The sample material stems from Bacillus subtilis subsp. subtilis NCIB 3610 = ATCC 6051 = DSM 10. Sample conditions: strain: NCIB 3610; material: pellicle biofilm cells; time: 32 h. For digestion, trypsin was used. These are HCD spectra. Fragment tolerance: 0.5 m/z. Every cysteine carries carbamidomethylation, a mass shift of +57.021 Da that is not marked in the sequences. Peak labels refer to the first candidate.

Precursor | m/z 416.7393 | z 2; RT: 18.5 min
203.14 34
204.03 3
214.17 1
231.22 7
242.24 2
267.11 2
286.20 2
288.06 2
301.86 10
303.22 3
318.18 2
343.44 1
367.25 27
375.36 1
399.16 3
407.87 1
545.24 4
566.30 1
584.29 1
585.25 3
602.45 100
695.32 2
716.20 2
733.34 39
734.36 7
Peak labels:
* 602.45 = y5+
* 733.34 = y6+
* 203.14 = a2+
* 367.25 = y6++
* 301.86 = y5++
* 231.22 = b2+
* 734.36 = y6+ 13C
* 545.24 = y4+
* 585.25 = y5-NH3+
* 303.22 = y2+
Ranking: {"VMGELKR": "98%"}
Elemental formula: C35H65N11O10S
Precursor error: +0.5 ppm
Matched intensity: 91%
Protein: Negative regulator of genetic competence ClpC/MecB (clpC, P37571)
Location: 689-695
Taxon: Bacillus subtilis
Observed mass: 831.464 Da
Order not fixed by the main ion series: E4-L5, K6-R7